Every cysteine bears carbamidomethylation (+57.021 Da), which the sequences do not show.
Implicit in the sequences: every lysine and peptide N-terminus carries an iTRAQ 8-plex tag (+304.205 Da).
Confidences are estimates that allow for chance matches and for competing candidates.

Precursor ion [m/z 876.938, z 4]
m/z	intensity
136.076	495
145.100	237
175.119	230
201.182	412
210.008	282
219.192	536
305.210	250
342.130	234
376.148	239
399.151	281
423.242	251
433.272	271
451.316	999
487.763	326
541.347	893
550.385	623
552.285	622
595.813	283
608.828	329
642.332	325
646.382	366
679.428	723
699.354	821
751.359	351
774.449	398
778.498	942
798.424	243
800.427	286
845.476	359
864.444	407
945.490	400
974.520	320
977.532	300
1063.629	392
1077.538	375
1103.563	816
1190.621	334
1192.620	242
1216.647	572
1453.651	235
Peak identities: y1 +R = 175.119; y5 = 541.347; y8 +GSD = 800.427; b4 = 751.359; b5 +L = 864.444; b6 +L = 977.532; b9 +SAG = 1192.620; intact tag = 305.210
Peptide matches:
1) EGMELLSAGPEDIAGALPSASSTTDGSDPAVVR: low
Precursor neutral mass: 3503.723 Da
Another precursor seems to contribute: TVEEGEQLYETVFVGPQNQR, 3+, precursor 876.45. Ions: y5 = 642.332; y6 = 699.354; y7 = 798.424; y8 = 945.490; b7 = 1077.538; b8 = 1190.621

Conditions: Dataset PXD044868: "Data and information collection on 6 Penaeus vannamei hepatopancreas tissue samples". Species: Penaeus vannamei. The sample: material: hepatopancreas; treatment: white spot syndrome virus infection; time: 12 h post infection. Proteolytic enzyme: trypsin. The instrument in this experiment was Q Exactive HF.